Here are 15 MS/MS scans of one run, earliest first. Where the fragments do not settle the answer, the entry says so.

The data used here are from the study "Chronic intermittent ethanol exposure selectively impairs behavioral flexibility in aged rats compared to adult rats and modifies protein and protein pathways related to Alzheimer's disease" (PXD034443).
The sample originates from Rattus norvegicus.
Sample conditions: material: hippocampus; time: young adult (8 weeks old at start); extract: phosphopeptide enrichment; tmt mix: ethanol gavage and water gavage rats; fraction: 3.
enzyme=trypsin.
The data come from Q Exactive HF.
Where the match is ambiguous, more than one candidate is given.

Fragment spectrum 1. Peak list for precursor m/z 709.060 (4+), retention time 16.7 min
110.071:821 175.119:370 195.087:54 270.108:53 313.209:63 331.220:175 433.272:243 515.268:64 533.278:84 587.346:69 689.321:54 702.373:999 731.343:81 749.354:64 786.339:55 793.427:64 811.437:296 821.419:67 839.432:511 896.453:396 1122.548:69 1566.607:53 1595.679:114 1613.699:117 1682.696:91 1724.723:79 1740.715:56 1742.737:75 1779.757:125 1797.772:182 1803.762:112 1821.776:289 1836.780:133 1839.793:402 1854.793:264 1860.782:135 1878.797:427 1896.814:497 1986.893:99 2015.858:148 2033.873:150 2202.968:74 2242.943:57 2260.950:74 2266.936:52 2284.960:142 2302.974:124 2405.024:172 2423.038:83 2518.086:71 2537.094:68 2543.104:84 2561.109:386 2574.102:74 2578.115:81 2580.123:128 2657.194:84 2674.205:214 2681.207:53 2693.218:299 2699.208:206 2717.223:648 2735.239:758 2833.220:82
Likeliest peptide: [+304.2071]-GAPGDHGPEGS[+79.9663]GGERHSDTDSDRR
Conf.: tentative
Not ruled out: [+304.2071]-GAPGDHGPEGSGGERHS[+79.9663]DTDSDRR [speculative]; [+304.2071]-GAPGDHGPEGSGGERHSDT[+79.9663]DSDRR [speculative]
Precursor neutral mass: 2832.211 Da
Ions assigned (top candidate): 110.071: imm H | 175.119: y1 | 195.087: HG internal | 270.108: PGD internal | 313.209: y2-H2O | 331.220: y2 | 433.272: b2 | 515.268: y4-H2O | 533.278: y4 | 587.346: b4 | 702.373: b5 | 731.343: y6-H2O | 749.354: y6 | 811.437: a6 | 821.419: b6-H2O | 839.432: b6 | 896.453: b7 | 1122.548: b9 | 1613.699: y15-H3PO4 | 1742.737: y16-H3PO4 | 1839.793: y17-H3PO4 | 1896.814: y18-H3PO4 | 1986.893: b18-H3PO4 | 2033.873: y19-H3PO4 | 2202.968: b20-H3PO4 | 2302.974: y22-H3PO4 | 2405.024: b22-H3PO4 | 2561.109: b23-H3PO4 | 2833.220: precursor

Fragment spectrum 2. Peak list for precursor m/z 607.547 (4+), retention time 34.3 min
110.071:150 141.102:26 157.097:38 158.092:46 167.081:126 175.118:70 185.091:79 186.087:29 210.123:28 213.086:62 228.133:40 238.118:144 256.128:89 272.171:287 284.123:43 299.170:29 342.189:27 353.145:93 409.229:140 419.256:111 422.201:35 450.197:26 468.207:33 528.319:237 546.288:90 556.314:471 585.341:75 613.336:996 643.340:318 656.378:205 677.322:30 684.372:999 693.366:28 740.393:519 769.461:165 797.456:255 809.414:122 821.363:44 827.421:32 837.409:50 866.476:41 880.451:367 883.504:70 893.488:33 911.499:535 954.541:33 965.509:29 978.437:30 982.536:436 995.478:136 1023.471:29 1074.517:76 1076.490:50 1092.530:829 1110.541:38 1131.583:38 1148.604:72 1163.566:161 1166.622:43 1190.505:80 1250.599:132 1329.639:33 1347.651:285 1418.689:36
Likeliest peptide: [+304.2071]-GGHGAINAPSAPDAS[+79.9663]PPHHPR
Conf.: firm
Not ruled out: none
Elemental formula: C95[13C]7H157N32[15N]2O33P
Theoretical neutral mass: 2426.1565 Da
Bonds covered: 16 of 20
Precursor neutral mass: 2426.159 Da
Ions assigned: 110.071: imm H | 157.097: PS-CO internal | 158.092: y1-NH3 | 167.081: PS-H2O internal | 175.118: y1 | 185.091: PS internal | 186.087: NA internal | 213.086: PD internal | 228.133: IN internal | 238.118: APS-H2O internal | 256.128: APS internal | 272.171: y2 | 284.123: APD internal | 299.170: AIN internal | 409.229: y3 | 419.256: b2 | 450.197: y12^3+ | 468.207: PSAPD internal | 528.319: a3 | 546.288: y4 | 556.314: b3 | 585.341: a4 | 613.336: b4 | 643.340: y5 | 656.378: a5 | 684.372: b5 | 740.393: y6 | 769.461: a6 | 797.456: b6 | 809.414: y7-H3PO4 | 880.451: y8-H3PO4 | 883.504: a7 | 893.488: b7-H2O | 911.499: b7 | 954.541: a8 | 965.509: b8-NH3 | 982.536: b8 | 995.478: y9-H3PO4 | 1092.530: y10-H3PO4 | 1148.604: b10-H2O | 1163.566: y11-H3PO4 | 1166.622: b10 | 1190.505: y10 | 1250.599: y12-H3PO4 | 1347.651: y13-H3PO4 | 1418.689: y14-H3PO4

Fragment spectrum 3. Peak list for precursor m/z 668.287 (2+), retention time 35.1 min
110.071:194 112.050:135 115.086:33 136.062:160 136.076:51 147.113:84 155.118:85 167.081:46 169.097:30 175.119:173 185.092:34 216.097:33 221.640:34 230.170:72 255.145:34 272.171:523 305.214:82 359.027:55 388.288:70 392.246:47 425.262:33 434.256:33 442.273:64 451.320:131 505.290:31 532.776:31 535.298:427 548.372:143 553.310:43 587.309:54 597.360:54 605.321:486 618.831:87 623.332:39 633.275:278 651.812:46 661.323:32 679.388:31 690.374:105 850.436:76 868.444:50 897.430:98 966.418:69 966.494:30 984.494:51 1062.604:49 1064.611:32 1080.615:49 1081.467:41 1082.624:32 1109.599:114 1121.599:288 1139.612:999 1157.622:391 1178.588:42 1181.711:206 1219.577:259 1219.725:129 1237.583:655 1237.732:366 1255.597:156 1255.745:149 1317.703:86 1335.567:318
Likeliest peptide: [+304.2071]-SGSS[+79.9663]PPS[+79.9663]PR
Conf.: good
Not ruled out: [+304.2071]-SGS[+79.9663]SPPS[+79.9663]PR [speculative]
Elemental formula: C43[13C]7H85N13[15N]2O23P2
Theoretical neutral mass: 1334.5594 Da
Bonds covered: 4 of 8
Precursor neutral mass: 1334.559 Da
Ions assigned (top candidate): 175.119: y1 | 255.145: y2-NH3 | 272.171: y2 | 305.214: tag ion | 392.246: b1 | 535.298: y5-H3PO4 | 605.321: b4-H3PO4 | 633.275: y5 | 966.418: b7-H3PO4 | 1335.567: precursor

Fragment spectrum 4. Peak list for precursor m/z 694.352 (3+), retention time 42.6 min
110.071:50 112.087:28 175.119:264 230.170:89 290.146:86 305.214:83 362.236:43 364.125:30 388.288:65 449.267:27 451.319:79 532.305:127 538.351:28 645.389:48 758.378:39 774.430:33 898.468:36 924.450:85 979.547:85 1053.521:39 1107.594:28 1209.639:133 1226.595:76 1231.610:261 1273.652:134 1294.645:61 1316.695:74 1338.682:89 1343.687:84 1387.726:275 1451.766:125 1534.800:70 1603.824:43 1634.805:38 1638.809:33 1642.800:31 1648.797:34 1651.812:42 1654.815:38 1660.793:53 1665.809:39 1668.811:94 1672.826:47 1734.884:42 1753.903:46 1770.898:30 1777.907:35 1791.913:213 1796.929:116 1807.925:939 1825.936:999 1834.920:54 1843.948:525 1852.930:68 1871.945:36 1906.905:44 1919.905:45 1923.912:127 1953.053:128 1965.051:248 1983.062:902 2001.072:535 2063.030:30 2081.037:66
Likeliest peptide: [+304.2071]-GST[+79.9663]IETEQK[+304.2071]EDR
Conf.: firm
Not ruled out: none
Elemental formula: C71[13C]14H144N19[15N]4O34P
Theoretical neutral mass: 2080.0335 Da
Bonds covered: 8 of 11
Precursor neutral mass: 2080.034 Da
Ions assigned: 112.087: imm R-NH3 | 175.119: y1 | 290.146: y2 | 305.214: tag ion | 362.236: b1 | 449.267: b2 | 532.305: b3-H3PO4 | 645.389: b4-H3PO4 | 774.430: b5-H3PO4 | 979.547: y5 | 1209.639: y7 | 1338.682: y8 | 1451.766: y9 | 1534.800: y10-H3PO4 | 1791.913: b10 | 2081.037: precursor

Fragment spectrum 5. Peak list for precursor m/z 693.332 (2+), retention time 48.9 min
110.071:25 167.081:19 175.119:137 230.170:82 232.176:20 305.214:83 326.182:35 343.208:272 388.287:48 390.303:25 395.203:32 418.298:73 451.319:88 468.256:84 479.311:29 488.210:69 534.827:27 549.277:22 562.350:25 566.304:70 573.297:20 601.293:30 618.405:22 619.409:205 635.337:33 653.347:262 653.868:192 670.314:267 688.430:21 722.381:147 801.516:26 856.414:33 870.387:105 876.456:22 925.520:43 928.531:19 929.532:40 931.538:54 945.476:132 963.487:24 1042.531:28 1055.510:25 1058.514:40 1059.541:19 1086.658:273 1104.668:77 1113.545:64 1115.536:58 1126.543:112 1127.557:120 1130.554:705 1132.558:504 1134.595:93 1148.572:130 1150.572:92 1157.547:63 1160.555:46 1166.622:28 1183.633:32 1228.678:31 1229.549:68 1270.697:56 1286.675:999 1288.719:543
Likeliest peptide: [+304.2071]-LGSC[+57.0215]PGS[+79.9663]PAR
Conf.: good
Not ruled out: none
Elemental formula: C48[13C]7H94N15[15N]2O20PS
Theoretical neutral mass: 1384.6495 Da
Bonds covered: 6 of 9
Precursor neutral mass: 1384.649 Da
Ions assigned: 175.119: y1 | 305.214: tag ion | 326.182: y3-NH3 | 343.208: y3 | 390.303: a1 | 418.298: b1 | 562.350: b3 | 566.304: y6-H3PO4 | 722.381: b4 | 870.387: y9-H3PO4 | 876.456: b6 | 945.476: b7-H3PO4 | 1042.531: b8-H3PO4

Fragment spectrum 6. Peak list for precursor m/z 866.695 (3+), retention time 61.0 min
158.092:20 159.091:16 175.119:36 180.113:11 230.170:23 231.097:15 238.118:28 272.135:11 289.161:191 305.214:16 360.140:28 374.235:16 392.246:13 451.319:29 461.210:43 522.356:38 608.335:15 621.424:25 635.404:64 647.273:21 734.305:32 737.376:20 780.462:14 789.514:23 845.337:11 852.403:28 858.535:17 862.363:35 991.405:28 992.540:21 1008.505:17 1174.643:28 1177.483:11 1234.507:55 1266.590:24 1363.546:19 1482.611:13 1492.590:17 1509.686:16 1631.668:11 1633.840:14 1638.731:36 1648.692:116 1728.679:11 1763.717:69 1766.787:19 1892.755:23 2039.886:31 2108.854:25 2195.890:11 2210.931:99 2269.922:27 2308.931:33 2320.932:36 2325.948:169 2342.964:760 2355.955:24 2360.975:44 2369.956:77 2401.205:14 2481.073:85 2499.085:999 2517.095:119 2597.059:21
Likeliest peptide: [+304.2071]-SFS[+79.9663]EDREEGWEQSGEGDGGR
Conf.: fair
Not ruled out: [+304.2071]-S[+79.9663]FSEDREEGWEQSGEGDGGR [speculative]
Precursor neutral mass: 2597.063 Da
Ions assigned (top candidate): 158.092: y1-NH3 | 159.091: imm W | 175.119: y1 | 272.135: y3-NH3 | 289.161: y3 | 305.214: tag ion | 392.246: b1 | 461.210: y5 | 608.335: b3-H3PO4 | 647.273: y7 | 734.305: y8 | 737.376: b4-H3PO4 | 845.337: y9-NH3 | 852.403: b5-H3PO4 | 862.363: y9 | 991.405: y10 | 1008.505: b6-H3PO4 | 1177.483: y11 | 1234.507: y12 | 1266.590: b8-H3PO4 | 1363.546: y13 | 1492.590: y14 | 1509.686: b10-H3PO4 | 1631.668: y15-NH3 | 1638.731: b11-H3PO4 | 1648.692: y15 | 1763.717: y16 | 1766.787: b12-H3PO4 | 1892.755: y17 | 2039.886: b15-H3PO4 | 2108.854: y19-H3PO4

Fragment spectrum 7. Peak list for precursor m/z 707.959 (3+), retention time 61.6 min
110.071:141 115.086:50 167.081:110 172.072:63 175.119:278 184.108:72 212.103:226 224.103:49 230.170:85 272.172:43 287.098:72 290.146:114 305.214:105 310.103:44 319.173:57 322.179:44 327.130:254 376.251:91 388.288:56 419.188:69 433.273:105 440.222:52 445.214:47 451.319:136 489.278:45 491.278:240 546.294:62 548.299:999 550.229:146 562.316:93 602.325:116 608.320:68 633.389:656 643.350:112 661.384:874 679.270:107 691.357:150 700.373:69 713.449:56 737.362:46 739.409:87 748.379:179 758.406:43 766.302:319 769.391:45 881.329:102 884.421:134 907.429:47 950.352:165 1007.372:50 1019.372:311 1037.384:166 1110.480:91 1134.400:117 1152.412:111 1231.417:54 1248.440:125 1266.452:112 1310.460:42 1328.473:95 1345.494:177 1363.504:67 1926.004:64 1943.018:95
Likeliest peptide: [+304.2071]-ADGIPNDSS[+79.9663]DSEMEDR
Conf.: good
Not ruled out: [+304.2071]-ADGIPNDS[+79.9663]SDSEMEDR [speculative]
Elemental formula: C74[13C]7H130N21[15N]2O39PS
Theoretical neutral mass: 2120.8530 Da
Bonds covered: 11 of 15
Precursor neutral mass: 2120.855 Da
Ions assigned (top candidate): 175.119: y1 | 184.108: PN-CO internal | 212.103: PN internal | 290.146: y2 | 305.214: tag ion | 327.130: PND internal | 376.251: b1 | 419.188: y3 | 491.278: b2 | 548.299: b3 | 550.229: y4 | 633.389: a4 | 661.384: b4 | 679.270: y5 | 766.302: y6 | 881.329: y7 | 950.352: y8-H3PO4 | 1037.384: y9-H3PO4 | 1152.412: y10-H3PO4 | 1266.452: y11-H3PO4 | 1363.504: y12-H3PO4

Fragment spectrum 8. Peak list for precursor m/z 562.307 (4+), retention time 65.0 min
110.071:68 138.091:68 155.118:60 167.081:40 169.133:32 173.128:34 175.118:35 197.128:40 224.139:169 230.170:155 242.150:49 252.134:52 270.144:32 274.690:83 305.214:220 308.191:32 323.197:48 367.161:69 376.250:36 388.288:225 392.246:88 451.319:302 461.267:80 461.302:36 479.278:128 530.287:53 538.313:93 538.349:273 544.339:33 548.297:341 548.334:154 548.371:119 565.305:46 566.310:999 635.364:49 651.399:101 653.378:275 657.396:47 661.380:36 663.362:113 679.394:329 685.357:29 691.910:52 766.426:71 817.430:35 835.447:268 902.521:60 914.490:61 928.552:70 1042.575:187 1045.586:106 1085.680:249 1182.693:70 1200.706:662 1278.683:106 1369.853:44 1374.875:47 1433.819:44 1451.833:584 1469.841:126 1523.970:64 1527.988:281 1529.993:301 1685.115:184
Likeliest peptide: [+304.2071]-SSSISS[+79.9663]IDK[+304.2071]DSK[+304.2071]
Conf.: firm
Not ruled out: none
Elemental formula: C74[13C]21H164N17[15N]6O35P
Theoretical neutral mass: 2245.2024 Da
Bonds covered: 11 of 11
Precursor neutral mass: 2245.199 Da
Ions assigned: 305.214: tag ion | 392.246: b1 | 451.319: y1 | 461.267: b2-H2O | 479.278: b2 | 538.313: a3 | 538.349: y2 | 548.297: b3-H2O | 548.334: DK[+304.2071] internal | 566.310: b3 | 635.364: y3-H2O | 651.399: a4 | 653.378: y3 | 657.396: y6^2+ | 661.380: b4-H2O | 663.362: DK[+304.2071]D internal | 679.394: b4 | 691.910: y7-H3PO4^2+ | 766.426: b5 | 835.447: b6-H3PO4 | 1085.680: y4 | 1182.693: y5-H2O | 1200.706: y5 | 1469.841: y8-H3PO4

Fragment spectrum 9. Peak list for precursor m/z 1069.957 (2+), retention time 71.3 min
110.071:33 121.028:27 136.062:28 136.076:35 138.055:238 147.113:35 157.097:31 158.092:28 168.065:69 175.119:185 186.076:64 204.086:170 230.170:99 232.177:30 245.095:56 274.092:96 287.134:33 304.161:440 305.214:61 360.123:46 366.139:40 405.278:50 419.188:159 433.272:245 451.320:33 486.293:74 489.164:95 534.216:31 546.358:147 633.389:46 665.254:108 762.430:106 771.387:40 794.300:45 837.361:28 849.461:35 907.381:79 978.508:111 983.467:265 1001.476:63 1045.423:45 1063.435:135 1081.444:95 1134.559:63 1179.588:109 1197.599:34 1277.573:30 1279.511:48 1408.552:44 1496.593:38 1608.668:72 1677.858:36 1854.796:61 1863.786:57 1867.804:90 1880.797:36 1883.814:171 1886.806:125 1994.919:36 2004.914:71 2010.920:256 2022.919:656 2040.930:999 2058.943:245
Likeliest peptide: [+304.2071]-QLSESESS[+79.9663]LEMDDER
Conf.: tentative
Not ruled out: [+304.2071]-QLSESES[+79.9663]SLEMDDER [tentative]
Precursor neutral mass: 2137.899 Da
Ions assigned (top candidate): 158.092: y1-NH3 | 175.119: y1 | 287.134: y2-NH3 | 304.161: y2 | 305.214: tag ion | 405.278: a1 | 419.188: y3 | 433.272: b1 | 534.216: y4 | 546.358: b2 | 633.389: b3 | 665.254: y5 | 762.430: b4 | 794.300: y6 | 849.461: b5 | 907.381: y7 | 978.508: b6 | 1063.435: y9-H3PO4 | 1134.559: b8-H3PO4 | 1279.511: y11-H3PO4 | 1408.552: y12-H3PO4 | 1608.668: y14-H3PO4

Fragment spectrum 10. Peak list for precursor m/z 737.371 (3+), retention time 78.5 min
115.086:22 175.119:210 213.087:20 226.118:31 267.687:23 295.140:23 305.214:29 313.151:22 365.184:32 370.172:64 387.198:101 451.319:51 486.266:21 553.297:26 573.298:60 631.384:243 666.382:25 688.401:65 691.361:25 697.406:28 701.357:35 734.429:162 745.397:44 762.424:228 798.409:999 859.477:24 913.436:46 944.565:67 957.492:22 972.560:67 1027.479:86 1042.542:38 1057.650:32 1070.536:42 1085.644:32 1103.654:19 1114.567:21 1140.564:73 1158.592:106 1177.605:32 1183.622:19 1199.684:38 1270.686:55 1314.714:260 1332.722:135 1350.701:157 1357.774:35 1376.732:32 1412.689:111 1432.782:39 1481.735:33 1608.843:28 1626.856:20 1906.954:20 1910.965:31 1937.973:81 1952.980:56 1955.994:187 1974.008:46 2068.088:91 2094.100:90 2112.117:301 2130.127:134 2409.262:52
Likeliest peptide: [+304.2071]-RTS[+79.9663]MPLLNDPQSVPDR
Conf.: fair
Not ruled out: [+304.2071]-RT[+79.9663]SMPLLNDPQSVPDR [speculative]
Precursor neutral mass: 2209.091 Da
Ions assigned (top candidate): 175.119: y1 | 213.087: DP internal | 226.118: PQ internal | 295.140: PQS-H2O internal | 305.214: tag ion | 313.151: PQS internal | 365.184: b3^2+ | 370.172: y3-NH3 | 387.198: y3 | 486.266: y4 | 553.297: PLLND internal | 573.298: y5 | 631.384: b3-H3PO4 | 701.357: y6 | 762.424: b4-H3PO4 | 798.409: y7 | 859.477: b5-H3PO4 | 913.436: y8 | 972.560: b6-H3PO4 | 1027.479: y9 | 1042.542: a6 | 1070.536: b6 | 1085.644: b7-H3PO4 | 1140.564: y10 | 1183.622: b7 | 1199.684: b8-H3PO4 | 1314.714: b9-H3PO4 | 1350.701: y12 | 1412.689: b9 | 1481.735: y13 | 1626.856: b12-H3PO4

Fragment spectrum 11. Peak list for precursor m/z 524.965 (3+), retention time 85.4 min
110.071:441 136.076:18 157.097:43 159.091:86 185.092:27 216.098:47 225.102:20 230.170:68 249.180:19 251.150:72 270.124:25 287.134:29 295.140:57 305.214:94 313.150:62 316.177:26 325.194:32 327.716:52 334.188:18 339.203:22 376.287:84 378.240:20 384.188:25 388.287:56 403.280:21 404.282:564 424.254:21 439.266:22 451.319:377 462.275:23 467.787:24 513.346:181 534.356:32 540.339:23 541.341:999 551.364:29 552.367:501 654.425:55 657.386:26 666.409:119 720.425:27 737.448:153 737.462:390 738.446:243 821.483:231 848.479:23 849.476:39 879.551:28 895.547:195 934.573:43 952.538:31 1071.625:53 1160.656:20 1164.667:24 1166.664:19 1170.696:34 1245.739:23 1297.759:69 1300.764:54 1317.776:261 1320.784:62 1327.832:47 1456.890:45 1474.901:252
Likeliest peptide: [+304.2071]-VHLT[+79.9663]WTK[+304.2071]
Conf.: firm
Not ruled out: none
Elemental formula: C58[13C]14H116N13[15N]4O19P
Theoretical neutral mass: 1571.8722 Da
Bonds covered: 6 of 6
Precursor neutral mass: 1571.873 Da
Ions assigned: 110.071: imm H | 159.091: imm W | 251.150: HL internal | 305.214: tag ion | 327.716: b3^2+ | 376.287: a1 | 404.282: b1 | 451.319: y1 | 462.275: b5-H3PO4^2+ | 467.787: y5-H3PO4^2+ | 513.346: a2 | 534.356: y2-H2O | 541.341: b2 | 552.367: y2 | 654.425: b3 | 737.462: b4-H3PO4 | 738.446: y3 | 821.483: y4-H3PO4 | 934.573: y5-H3PO4 | 1071.625: y6-H3PO4

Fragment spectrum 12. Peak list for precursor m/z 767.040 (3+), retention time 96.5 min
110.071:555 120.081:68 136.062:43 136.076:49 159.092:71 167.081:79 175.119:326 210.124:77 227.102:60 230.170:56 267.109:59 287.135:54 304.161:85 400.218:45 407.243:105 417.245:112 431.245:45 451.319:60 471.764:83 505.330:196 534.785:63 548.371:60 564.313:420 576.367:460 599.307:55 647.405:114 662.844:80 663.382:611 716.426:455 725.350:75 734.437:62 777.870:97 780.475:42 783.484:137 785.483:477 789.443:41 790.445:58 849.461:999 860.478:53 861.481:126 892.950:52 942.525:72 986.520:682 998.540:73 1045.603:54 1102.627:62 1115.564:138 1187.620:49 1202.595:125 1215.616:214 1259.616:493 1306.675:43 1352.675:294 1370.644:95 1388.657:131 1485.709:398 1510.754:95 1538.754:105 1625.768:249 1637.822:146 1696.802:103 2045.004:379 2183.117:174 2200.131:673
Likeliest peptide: [+304.2071]-SLAAS[+79.9663]PEGSEHWVFIER
Conf.: firm
Not ruled out: none
Elemental formula: C94[13C]7H153N24[15N]2O33P
Theoretical neutral mass: 2298.1007 Da
Bonds covered: 15 of 16
Precursor neutral mass: 2298.098 Da
Ions assigned: 110.071: imm H | 120.081: imm F | 159.092: imm W | 175.119: y1 | 227.102: PE internal | 267.109: EH internal | 287.135: y2-NH3 | 304.161: y2 | 400.218: y3-NH3 | 417.245: y3 | 505.330: b2 | 548.371: a3 | 564.313: y4 | 576.367: b3 | 647.405: b4 | 663.382: y5 | 716.426: b5-H3PO4 | 777.870: y13-H3PO4^2+ | 849.461: y6 | 892.950: b14-H3PO4^2+ | 942.525: b7-H3PO4 | 986.520: y7 | 1115.564: y8 | 1202.595: y9 | 1215.616: b10-H3PO4 | 1259.616: y10 | 1352.675: b11-H3PO4 | 1370.644: y11-H2O | 1388.657: y11 | 1485.709: y12 | 1538.754: b12-H3PO4 | 1625.768: y14-H3PO4 | 1637.822: b13-H3PO4 | 1696.802: y15-H3PO4

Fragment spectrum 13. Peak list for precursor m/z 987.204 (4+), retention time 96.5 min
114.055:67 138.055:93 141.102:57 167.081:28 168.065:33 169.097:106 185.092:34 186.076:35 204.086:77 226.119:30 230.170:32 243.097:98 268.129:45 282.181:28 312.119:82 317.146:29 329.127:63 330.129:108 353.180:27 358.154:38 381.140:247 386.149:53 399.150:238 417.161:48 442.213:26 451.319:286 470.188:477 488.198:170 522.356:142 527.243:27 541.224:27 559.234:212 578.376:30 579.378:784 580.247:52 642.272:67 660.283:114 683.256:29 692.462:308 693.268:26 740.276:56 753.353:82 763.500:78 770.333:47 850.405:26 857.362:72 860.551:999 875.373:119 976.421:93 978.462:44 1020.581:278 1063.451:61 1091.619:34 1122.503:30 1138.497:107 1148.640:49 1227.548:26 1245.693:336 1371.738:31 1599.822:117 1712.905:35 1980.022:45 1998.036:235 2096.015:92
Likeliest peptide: [+42.0106]-AESSAATQSPSVSSSSSGAEPSTLGGGGGS[+79.9663]PGAC[+57.0215]PALGAK[+304.2071]
Conf.: fair
Not ruled out: none
Precursor neutral mass: 3944.787 Da
Ions assigned: 114.055: b1 | 141.102: PA-CO internal | 167.081: SP-H2O internal | 169.097: PA internal | 185.092: SP internal | 226.119: PGA internal | 243.097: b2 | 282.181: PAL internal | 312.119: b3-H2O | 317.146: TQS internal | 329.127: AC[+57.0215]P internal | 330.129: b3 | 386.149: PGAC[+57.0215] internal | 399.150: b4-H2O | 417.161: b4 | 442.213: C[+57.0215]PAL internal | 451.319: y1 | 470.188: b5-H2O | 488.198: b5 | 522.356: y2 | 541.224: b6-H2O | 559.234: b6 | 579.378: y3 | 642.272: b7-H2O | 660.283: b7 | 692.462: y4 | 763.500: y5 | 770.333: b8-H2O | 857.362: b9-H2O | 860.551: y6 | 875.373: b9 | 1020.581: y7 | 1091.619: y8 | 1148.640: y9 | 1227.548: b13-H2O | 1245.693: y10 | 1371.738: y12-H3PO4 | 1599.822: y16-H3PO4 | 1712.905: y17-H3PO4 | 1998.036: y20-H3PO4 | 2096.015: y20

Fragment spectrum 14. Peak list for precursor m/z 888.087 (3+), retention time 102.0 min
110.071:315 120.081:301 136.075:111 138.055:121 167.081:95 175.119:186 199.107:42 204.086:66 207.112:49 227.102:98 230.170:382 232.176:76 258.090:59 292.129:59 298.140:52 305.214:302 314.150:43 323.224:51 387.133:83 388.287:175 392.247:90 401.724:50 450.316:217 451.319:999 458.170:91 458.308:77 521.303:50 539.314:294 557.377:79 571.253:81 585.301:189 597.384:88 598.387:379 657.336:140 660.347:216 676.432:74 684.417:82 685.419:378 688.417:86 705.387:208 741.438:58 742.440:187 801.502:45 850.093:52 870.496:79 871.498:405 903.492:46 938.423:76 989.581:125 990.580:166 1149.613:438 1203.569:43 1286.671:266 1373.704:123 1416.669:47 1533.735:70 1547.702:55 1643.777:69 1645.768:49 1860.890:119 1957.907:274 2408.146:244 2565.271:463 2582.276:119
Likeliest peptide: [+304.2071]-SFPS[+79.9663]PTQC[+57.0215]SHC[+57.0215]TSLMVGLIR
Conf.: firm
Not ruled out: none
Elemental formula: C104[13C]7H182N29[15N]2O36PS3
Theoretical neutral mass: 2661.2439 Da
Bonds covered: 12 of 19
Precursor neutral mass: 2661.239 Da
Ions assigned: 110.071: imm H | 120.081: imm F | 175.119: y1 | 305.214: tag ion | 392.247: b1 | 458.308: y4 | 521.303: b2-H2O | 539.314: b2 | 557.377: y5 | 688.417: y6 | 705.387: b4-H3PO4 | 801.502: y7 | 903.492: b6-H3PO4 | 989.581: y9 | 1149.613: y10 | 1286.671: y11 | 1373.704: y12 | 1533.735: y13 | 1643.777: y14-H2O

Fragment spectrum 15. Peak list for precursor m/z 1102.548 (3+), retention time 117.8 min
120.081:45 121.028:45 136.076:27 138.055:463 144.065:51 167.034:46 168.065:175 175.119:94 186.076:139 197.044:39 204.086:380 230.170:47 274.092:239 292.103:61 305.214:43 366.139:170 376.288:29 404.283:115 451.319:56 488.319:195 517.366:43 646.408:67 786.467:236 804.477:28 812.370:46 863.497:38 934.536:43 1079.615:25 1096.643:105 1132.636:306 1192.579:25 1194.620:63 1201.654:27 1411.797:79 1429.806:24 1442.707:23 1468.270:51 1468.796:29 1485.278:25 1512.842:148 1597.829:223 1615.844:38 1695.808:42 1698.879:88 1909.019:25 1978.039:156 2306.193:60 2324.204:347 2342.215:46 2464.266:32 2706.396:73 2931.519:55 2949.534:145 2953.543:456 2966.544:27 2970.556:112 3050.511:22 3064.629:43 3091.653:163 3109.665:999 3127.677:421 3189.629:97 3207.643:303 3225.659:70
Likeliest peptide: [+304.2071]-VLEAS[+79.9663]PGRPASMDTPLS[+79.9663]PTAFIDSILR
Conf.: firm
Not ruled out: none
Elemental formula: C133[13C]7H232N34[15N]2O49P2S
Theoretical neutral mass: 3304.6140 Da
Bonds covered: 10 of 26
Precursor neutral mass: 3304.622 Da
Ions assigned: 120.081: imm F | 175.119: y1 | 305.214: tag ion | 376.288: a1 | 404.283: b1 | 488.319: y4 | 517.366: b2 | 646.408: b3 | 786.467: b5-H3PO4 | 863.497: y7 | 934.536: y8 | 1096.643: b8-H3PO4 | 1132.636: y10 | 1194.620: b8 | 1201.654: y11-H3PO4 | 1411.797: y13-H3PO4 | 1512.842: y14-H3PO4 | 1597.829: b13-H3PO4 | 1695.808: b13 | 1698.879: b14-H3PO4 | 1909.019: b16-H3PO4 | 2324.204: y22-H3PO4